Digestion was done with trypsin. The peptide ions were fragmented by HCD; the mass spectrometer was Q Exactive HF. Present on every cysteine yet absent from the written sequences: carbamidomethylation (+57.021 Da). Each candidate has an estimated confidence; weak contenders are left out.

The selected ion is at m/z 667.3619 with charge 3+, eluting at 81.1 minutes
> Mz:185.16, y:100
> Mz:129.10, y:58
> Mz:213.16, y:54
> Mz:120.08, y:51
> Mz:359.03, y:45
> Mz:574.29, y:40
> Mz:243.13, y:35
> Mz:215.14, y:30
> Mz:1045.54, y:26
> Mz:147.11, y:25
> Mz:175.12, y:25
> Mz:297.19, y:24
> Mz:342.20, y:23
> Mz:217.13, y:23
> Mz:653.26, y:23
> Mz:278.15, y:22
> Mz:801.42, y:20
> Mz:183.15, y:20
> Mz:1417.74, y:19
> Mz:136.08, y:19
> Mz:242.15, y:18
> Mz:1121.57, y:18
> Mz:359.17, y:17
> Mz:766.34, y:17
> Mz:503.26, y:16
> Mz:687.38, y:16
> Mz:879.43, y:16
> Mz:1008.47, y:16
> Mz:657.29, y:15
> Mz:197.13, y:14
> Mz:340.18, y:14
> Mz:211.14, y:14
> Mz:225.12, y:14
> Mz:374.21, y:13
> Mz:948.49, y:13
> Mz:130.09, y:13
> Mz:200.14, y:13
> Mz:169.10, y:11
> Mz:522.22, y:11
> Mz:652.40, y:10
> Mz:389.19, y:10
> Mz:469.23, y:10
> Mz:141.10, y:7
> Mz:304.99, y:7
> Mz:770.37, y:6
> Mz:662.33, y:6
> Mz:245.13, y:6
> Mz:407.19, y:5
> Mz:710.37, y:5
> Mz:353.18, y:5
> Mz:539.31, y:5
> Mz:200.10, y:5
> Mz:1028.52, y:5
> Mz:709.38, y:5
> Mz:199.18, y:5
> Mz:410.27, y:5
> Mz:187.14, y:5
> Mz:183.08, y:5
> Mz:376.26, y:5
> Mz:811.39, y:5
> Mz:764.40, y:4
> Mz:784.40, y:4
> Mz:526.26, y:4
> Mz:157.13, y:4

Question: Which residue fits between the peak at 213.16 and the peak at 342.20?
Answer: Gap 129.04: glutamate (E), residue mass 129.04.

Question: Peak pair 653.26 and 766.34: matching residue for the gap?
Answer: A residue mass of 113.08, that of leucine or isoleucine (L/I), matches the observed gap of 113.08.

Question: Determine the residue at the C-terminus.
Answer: It is lysine (K).

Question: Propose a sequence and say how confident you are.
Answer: {"VLELQPAKLELIMDEMK": "firm, 99%"}

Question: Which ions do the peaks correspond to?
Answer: {"185.16": "a2", "129.10": "y1-H2O", "213.16": "b2", "147.11": "y1", "297.19": "int(PAK)", "342.20": "b3", "653.26": "y5", "278.15": "y2", "1417.74": "y12", "766.34": "y6", "879.43": "y7", "1008.47": "y8", "130.09": "y1-NH3", "522.22": "y4", "652.40": "int(PAKLEL)", "389.19": "y3-H2O", "407.19": "y3", "539.31": "int(PAKLE)", "709.38": "y12^2", "410.27": "int(PAKL)", "764.40": "y13-H2O^2"}
Probably co-isolated: IAPLEEGMLPFNLAEAQR, 3+, precursor 667.01. Ions: y1 175.12, y3 374.21, y4 503.26, y5 574.29, y6 687.38, y7 801.42, y8 948.49, y9 1045.54